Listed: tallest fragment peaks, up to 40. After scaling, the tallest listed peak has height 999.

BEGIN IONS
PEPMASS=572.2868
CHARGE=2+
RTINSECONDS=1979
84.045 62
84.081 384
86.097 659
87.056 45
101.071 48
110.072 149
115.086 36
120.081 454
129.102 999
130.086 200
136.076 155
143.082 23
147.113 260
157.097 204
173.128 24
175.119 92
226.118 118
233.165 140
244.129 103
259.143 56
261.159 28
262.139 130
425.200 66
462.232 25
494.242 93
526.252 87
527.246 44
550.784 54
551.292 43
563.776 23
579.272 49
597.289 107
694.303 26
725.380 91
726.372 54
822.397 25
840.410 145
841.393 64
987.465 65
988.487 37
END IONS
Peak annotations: 147.113 (y1 +K) | 262.139 (y2 +D) | 425.200 (y3 +Y) | 526.252 (y4 +T) | 597.289 (y5 +A) | 725.380 (y6 +K) | 840.410 (y7 +D) | 494.242 (y8 2+ +F) | 157.097 (b1 +[Carbamyl]-L) | 130.086 (y1-NH3) | 244.129 (y2-H2O) | 579.272 (y5-H2O) | 822.397 (y7-H2O) | 129.102 (a1) | 563.776 (parent-NH3 2+) | 462.232 (int(FDKA)) | 84.081 (immonium K-NH3) | 86.097 (immonium L/I) | 120.081 (immonium F) | 136.076 (immonium Y)
Suggested sequence: [Carbamyl]-LFDKATYDK (near certain, 99%)
Formula: C52H78N12O17 | Theoretical neutral mass: 1142.5608 Da | Precursor mass error: -1.5 ppm | Share of listed intensity explained: 78% | Cleavages seen: 8 of 8 | Species: Homo sapiens | Precursor neutral mass: 1142.559 Da

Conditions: Derived from Homo sapiens. The sample: material: lung tissue; clinical group: lung squamous cell carcinoma tumor; method: label-free LC-MS/MS, Q Exactive, basic reversed-phase fractionation; fraction: bRPLC fraction 02. Note that fragmentation was by HCD.